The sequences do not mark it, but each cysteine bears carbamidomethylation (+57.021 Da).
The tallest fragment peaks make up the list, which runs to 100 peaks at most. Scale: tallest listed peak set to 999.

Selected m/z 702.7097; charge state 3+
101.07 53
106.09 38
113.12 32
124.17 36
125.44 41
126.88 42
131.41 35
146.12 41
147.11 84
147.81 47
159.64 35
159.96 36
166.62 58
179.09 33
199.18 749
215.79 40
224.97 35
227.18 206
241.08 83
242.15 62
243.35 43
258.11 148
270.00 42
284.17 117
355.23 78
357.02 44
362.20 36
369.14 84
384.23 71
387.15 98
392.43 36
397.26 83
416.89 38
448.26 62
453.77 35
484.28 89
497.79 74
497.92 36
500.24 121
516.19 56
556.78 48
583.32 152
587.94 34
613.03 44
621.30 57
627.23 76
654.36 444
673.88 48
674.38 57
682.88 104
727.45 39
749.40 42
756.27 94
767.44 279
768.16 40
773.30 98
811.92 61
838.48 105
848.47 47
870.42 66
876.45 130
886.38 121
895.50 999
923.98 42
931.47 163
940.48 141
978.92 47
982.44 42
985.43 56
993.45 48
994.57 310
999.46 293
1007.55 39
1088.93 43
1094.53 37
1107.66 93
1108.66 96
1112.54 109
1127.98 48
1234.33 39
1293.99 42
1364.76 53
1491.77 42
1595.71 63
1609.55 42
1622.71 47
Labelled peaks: 101.07 -> imm Q, 147.11 -> y1, 199.18 -> a2, 227.18 -> b2, 242.15 -> internal IQ, 258.11 -> internal QE, 284.17 -> y2, 355.23 -> b3, 369.14 -> internal QEQ(deam)-H2O, 384.23 -> y7^2, 387.15 -> internal QEQ(deam), 397.26 -> y3, 448.26 -> y9^2, 484.28 -> b4, 497.79 -> y10^2, 500.24 -> internal IQEQ(deam), 516.19 -> internal QEQ(deam)E, 583.32 -> y5, 654.36 -> y6, 673.88 -> y13-H2O^2, 674.38 -> y13-NH3^2, 682.88 -> y13^2, 767.44 -> y7, 811.92 -> y15^2, 838.48 -> y8, 870.42 -> b7, 876.45 -> y16^2, 895.50 -> y9, 931.47 -> y17-H2O^2, 940.48 -> y17^2, 982.44 -> b8-NH3, 994.57 -> y10, 999.46 -> b8, 1094.53 -> b9-H2O, 1107.66 -> y11, 1108.66 -> y11 M+1, 1112.54 -> b9, 1364.76 -> y13
Top hit: LIQEQ(deam)EQELVGALAADLHK
Confidence in the match: 98%
Close rivals: none found
Molecular formula: C92H152N24O32
Theoretical neutral mass: 2105.1004 Da
Cleavages seen: 15 of 18
From protein: Aldehyde dehydrogenase, dimeric NADP-preferring (ALDH3A1, P30838)
Location: 36-54
Taxon: Homo sapiens
Neutral mass: 2105.107 Da
Order taken from the database: Q5-E6, A15-D16

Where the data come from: organism=Homo sapiens. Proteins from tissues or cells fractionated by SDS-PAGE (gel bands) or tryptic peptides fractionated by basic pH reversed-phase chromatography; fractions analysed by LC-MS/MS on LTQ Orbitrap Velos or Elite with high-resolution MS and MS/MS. Recorded for this sample: clinical group: histologically normal; time: adult; material: esophagus; extract: basic reversed-phase peptide fractionation; method: basic reversed-phase fractionation, LTQ Orbitrap Velos; fraction: 09. enzyme=trypsin. Precursors were fragmented using HCD.